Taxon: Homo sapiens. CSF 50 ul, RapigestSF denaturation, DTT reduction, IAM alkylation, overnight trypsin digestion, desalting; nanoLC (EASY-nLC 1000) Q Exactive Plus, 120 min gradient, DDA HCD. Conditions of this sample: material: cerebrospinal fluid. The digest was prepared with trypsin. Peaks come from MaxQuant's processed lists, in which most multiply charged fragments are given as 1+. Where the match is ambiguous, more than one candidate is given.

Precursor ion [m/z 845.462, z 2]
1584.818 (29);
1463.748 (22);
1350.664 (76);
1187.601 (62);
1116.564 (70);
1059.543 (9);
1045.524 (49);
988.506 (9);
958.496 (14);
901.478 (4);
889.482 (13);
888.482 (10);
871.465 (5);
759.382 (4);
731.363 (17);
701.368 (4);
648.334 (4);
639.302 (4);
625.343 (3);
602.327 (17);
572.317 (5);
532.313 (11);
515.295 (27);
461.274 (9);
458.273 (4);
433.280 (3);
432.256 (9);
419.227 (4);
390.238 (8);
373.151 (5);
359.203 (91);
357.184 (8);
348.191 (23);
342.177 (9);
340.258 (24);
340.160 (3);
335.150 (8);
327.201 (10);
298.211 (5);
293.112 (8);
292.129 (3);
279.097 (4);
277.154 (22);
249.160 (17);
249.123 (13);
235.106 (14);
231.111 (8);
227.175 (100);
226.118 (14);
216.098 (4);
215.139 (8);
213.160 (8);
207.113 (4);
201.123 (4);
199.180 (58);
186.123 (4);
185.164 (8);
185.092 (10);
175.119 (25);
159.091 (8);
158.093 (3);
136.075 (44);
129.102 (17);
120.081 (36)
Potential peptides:
* LLIYAASS(fo)LQSGVPSR [unlikely]
* LLIYAASSLQS(fo)GVPSR [unlikely]
Annotated peaks under the best match:
1584.818 (29) (none);
1463.748 (22) (y14+);
1350.664 (76) (y13+);
1187.601 (62) (y12+);
1116.564 (70) (y11+);
1059.543 (9) (none);
1045.524 (49) (y10+);
988.506 (9) (none);
958.496 (14) (y9+);
901.478 (4) (none);
889.482 (13) (none);
888.482 (10) (none);
871.465 (5) (none);
759.382 (4) (none);
731.363 (17) (none);
701.368 (4) (none);
648.334 (4) (none);
639.302 (4) (none);
625.343 (3) (none);
602.327 (17) (y6+);
572.317 (5) (none);
532.313 (11) (none);
515.295 (27) (y5+);
461.274 (9) (internal LIYA);
458.273 (4) (y4+);
433.280 (3) (none);
432.256 (9) (none);
419.227 (4) (internal IYAA);
390.238 (8) (internal LIY);
373.151 (5) (none);
359.203 (91) (y3+);
357.184 (8) (none);
348.191 (23) (internal IYA);
342.177 (9) (y3-NH3+);
340.258 (24) (b3+);
340.160 (3) (none);
335.150 (8) (none);
327.201 (10) (none);
298.211 (5) (none);
293.112 (8) (none);
292.129 (3) (none);
279.097 (4) (none);
277.154 (22) (internal IY);
249.160 (17) (internal IY-CO);
249.123 (13) (none);
235.106 (14) (internal YA);
231.111 (8) (none);
227.175 (100) (b2+);
226.118 (14) (none);
216.098 (4) (internal QS);
215.139 (8) (none);
213.160 (8) (none);
207.113 (4) (internal YA-CO);
201.123 (4) (none);
199.180 (58) (a2+);
186.123 (4) (none);
185.164 (8) (none);
185.092 (10) (internal PS);
175.119 (25) (y1+);
159.091 (8) (none);
158.093 (3) (y1-NH3+);
136.075 (44) (immonium Y);
129.102 (17) (none);
120.081 (36) (none)